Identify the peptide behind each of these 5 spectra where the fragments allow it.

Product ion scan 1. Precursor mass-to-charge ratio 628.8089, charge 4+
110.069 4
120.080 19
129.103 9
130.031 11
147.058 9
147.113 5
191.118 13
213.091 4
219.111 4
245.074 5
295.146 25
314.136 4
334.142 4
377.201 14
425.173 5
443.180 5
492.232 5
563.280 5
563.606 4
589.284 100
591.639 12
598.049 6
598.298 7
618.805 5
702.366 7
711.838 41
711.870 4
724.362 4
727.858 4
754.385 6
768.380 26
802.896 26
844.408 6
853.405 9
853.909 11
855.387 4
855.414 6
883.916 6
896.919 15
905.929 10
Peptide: AFDEKLFTFHADIC(+71.04)TLPDTEK [very likely]
Modifications: propionamide on C14; Molecular formula: C114H170N26O36S; Cleavages seen: 11 of 20; Precursor neutral mass: 2511.206 Da
Explained peaks:
110.069 4 immonium H
120.080 19 immonium F
129.103 9 y_1-H2O
130.031 11 unassigned
147.058 9 unassigned
147.113 5 y_1
191.118 13 a_2
213.091 4 unassigned
219.111 4 b_2
245.074 5 unassigned
295.146 25 y_5^2
314.136 4 internal PDT
334.142 4 b_3
377.201 14 y_3
425.173 5 unassigned
443.180 5 internal PDTE
492.232 5 y_4
563.280 5 unassigned
563.606 4 unassigned
589.284 100 y_5
591.639 12 unassigned
598.049 6 unassigned
598.298 7 unassigned
618.805 5 b_10^2
702.366 7 y_6
711.838 41 b_12^2
711.870 4 unassigned
724.362 4 unassigned
727.858 4 unassigned
754.385 6 unassigned
768.380 26 b_13^2
802.896 26 unassigned
844.408 6 unassigned
853.405 9 unassigned
853.909 11 unassigned
855.387 4 unassigned
855.414 6 b_14^2
883.916 6 unassigned
896.919 15 b_15-H2O^2
905.929 10 b_15^2

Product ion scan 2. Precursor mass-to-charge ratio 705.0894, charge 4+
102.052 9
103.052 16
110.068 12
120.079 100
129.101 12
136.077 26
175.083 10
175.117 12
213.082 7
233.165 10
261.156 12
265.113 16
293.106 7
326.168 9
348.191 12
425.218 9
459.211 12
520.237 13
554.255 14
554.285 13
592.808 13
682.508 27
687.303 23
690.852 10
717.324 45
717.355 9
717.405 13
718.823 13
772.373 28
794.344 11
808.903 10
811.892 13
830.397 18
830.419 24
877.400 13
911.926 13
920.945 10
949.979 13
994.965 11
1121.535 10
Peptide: unassigned
Precursor neutral mass: 2816.328 Da

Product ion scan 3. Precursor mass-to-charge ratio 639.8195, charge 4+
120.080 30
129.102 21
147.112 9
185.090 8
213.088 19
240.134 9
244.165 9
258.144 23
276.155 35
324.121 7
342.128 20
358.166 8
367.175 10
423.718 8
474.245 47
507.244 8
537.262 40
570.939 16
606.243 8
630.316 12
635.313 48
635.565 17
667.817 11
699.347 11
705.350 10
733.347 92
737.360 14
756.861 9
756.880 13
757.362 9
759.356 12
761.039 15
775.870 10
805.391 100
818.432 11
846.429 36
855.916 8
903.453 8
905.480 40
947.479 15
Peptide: no confident match
Precursor neutral mass: 2555.249 Da

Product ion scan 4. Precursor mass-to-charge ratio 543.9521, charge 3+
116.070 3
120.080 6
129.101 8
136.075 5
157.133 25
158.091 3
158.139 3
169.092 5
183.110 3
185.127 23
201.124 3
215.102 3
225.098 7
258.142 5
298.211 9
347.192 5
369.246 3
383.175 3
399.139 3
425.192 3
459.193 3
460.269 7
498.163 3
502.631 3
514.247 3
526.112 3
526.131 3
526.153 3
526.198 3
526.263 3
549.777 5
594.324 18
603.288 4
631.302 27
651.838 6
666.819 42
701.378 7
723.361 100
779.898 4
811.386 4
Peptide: ALLAYAFALAGNQER, carrying a sodium ion in place of a proton (+21.982 Da) at an undetermined site [long shot]
Precursor neutral mass: 1628.834 Da
Explained peaks:
116.070 3 unassigned
120.080 6 immonium F
129.101 8 unassigned
136.075 5 immonium Y
157.133 25 a_2
158.091 3 y_1-NH3
158.139 3 unassigned
169.092 5 unassigned
183.110 3 unassigned
185.127 23 b_2
201.124 3 unassigned
215.102 3 unassigned
225.098 7 unassigned
258.142 5 unassigned
298.211 9 b_3
347.192 5 unassigned
369.246 3 b_4
383.175 3 unassigned
399.139 3 unassigned
425.192 3 unassigned
459.193 3 unassigned
460.269 7 unassigned
498.163 3 unassigned
502.631 3 unassigned
514.247 3 y_9^2
526.112 3 unassigned
526.131 3 unassigned
526.153 3 unassigned
526.198 3 unassigned
526.263 3 unassigned
549.777 5 y_10^2
594.324 18 unassigned
603.288 4 unassigned
631.302 27 y_11^2
651.838 6 unassigned
666.819 42 y_12^2
701.378 7 unassigned
723.361 100 y_13^2
779.898 4 y_14^2
811.386 4 unassigned

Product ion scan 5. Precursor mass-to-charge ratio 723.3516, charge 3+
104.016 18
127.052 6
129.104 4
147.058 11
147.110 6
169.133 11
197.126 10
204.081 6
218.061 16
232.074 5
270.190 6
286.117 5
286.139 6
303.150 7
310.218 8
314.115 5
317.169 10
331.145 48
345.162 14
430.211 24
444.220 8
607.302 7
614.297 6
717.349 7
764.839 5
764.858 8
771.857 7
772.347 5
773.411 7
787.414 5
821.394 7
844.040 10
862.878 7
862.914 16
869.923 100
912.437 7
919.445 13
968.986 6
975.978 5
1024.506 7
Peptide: C(+57.02)GLVPVLAENYKTE(+14.02)GESC(+57.02)K [long shot] or C(+57.02)GLVPVLAENYKTEGE(+14.02)SC(+57.02)K [long shot] or C(+57.02)GLVPVLAE(+14.02)NYKTEGESC(+57.02)K [long shot] or C(+57.02)GLVPVLAENYK(+14.02)TEGESC(+57.02)K [long shot]
The peaks do not settle the modification site.
Precursor neutral mass: 2167.033 Da
Explained peaks (best match):
104.016 18 unassigned
127.052 6 unassigned
129.104 4 unassigned
147.058 11 unassigned
147.110 6 unassigned
169.133 11 internal VP-CO
197.126 10 internal VP
204.081 6 unassigned
218.061 16 b_2
232.074 5 unassigned
270.190 6 unassigned
286.117 5 unassigned
286.139 6 unassigned
303.150 7 a_3
310.218 8 unassigned
314.115 5 unassigned
317.169 10 unassigned
331.145 48 b_3
345.162 14 unassigned
430.211 24 b_4
444.220 8 unassigned
607.302 7 unassigned
614.297 6 unassigned
717.349 7 prec-H2O^3
764.839 5 unassigned
764.858 8 unassigned
771.857 7 y_13^2
772.347 5 unassigned
773.411 7 unassigned
787.414 5 unassigned
821.394 7 y_14^2
844.040 10 unassigned
862.878 7 unassigned
862.914 16 unassigned
869.923 100 y_15^2
912.437 7 unassigned
919.445 13 y_16^2
968.986 6 unassigned
975.978 5 y_17^2
1024.506 7 unassigned

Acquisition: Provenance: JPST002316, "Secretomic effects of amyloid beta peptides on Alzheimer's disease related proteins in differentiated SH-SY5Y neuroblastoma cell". Source species: Homo sapiens. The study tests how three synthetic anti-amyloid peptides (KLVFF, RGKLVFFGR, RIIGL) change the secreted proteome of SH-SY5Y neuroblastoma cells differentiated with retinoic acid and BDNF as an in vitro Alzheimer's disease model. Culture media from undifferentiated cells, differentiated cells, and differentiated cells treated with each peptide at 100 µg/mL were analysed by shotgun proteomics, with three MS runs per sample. The protein sample was treated with trypsin for digestion. Fragmentation | HCD.